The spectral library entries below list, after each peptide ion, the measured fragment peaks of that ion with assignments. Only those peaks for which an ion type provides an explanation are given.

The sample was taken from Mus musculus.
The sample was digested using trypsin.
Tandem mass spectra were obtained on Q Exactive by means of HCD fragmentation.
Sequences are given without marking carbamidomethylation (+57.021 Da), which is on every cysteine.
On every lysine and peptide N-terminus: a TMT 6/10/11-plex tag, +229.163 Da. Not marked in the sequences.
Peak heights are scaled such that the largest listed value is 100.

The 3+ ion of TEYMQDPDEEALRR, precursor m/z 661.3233
101.071 10 immonium Q
102.055 7 immonium E
104.053 15 immonium M
112.087 21 immonium R-NH3
136.076 15 immonium Y
157.109 10 y1-H2O
158.092 10 y1-NH3
175.119 94 y1
185.092 13 int. DP-CO
213.087 27 int. DP
230.170 73 whole tag
245.077 7 int. DE
258.174 24 y4++
303.223 6 a1
314.194 11 y2-NH3
322.695 25 y5++
331.218 22 b1
342.130 11 int. PDE
378.211 16 y6-H2O++
387.217 87 y6++
427.278 9 y3-NH3
432.266 11 a2
444.730 9 y7++
460.261 64 b2
484.250 6 y8-H2O++
484.744 7 y8-NH3++
493.257 100 y8++
498.315 17 y4-NH3
515.342 6 y4
595.330 17 a3
623.324 68 b3
627.358 7 y5-NH3
726.370 7 a4
754.364 26 b4
756.407 9 y6-NH3
871.428 9 y7-NH3
882.422 12 b5
968.486 6 y8-NH3
997.450 48 b6
Match probability: 99%

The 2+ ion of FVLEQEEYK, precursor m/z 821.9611
102.055 2 immonium E
120.081 5 immonium F
136.076 5 immonium Y
230.171 100 whole tag
349.244 18 a1
376.276 30 y1
377.239 47 b1
448.313 9 a2
476.308 31 b2
539.340 18 y2
561.397 3 a3
589.392 16 b3
668.383 9 y3
690.441 3 a4
718.434 13 b4
780.400 2 y4-NH3
797.425 6 y4
846.491 8 b5
907.468 3 y5-H2O
908.461 5 y5-NH3
925.483 7 y5
975.536 7 b6
1054.526 5 y6
1104.582 4 b7
1167.608 6 y7
1266.678 4 y8
1267.682 4 y8 isotope
Match probability: 99%